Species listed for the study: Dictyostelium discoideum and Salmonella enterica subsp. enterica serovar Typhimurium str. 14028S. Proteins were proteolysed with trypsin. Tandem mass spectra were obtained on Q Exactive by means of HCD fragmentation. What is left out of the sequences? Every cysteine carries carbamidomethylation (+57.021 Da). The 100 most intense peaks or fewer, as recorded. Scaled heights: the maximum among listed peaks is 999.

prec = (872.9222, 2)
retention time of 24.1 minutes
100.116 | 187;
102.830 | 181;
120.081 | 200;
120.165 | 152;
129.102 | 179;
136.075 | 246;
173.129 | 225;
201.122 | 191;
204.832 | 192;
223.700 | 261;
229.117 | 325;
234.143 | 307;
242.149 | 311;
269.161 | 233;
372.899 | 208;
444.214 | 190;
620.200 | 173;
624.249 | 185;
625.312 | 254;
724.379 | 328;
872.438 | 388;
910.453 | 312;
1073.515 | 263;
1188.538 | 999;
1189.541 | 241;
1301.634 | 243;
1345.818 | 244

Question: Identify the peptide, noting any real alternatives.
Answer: GALDSIDYWVDLYSK, 0.99

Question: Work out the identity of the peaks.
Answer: y1-H2O (129.102) | immonium Y (136.075) | int SI (201.122) | int LD (229.117) | y2 (234.143) | b3 (242.149) | b5 (444.214) | y5 (625.312) | y6 (724.379) | y7 (910.453) | y8 (1073.515) | y9 (1188.538) | y9 isotope (1189.541) | y10 (1301.634)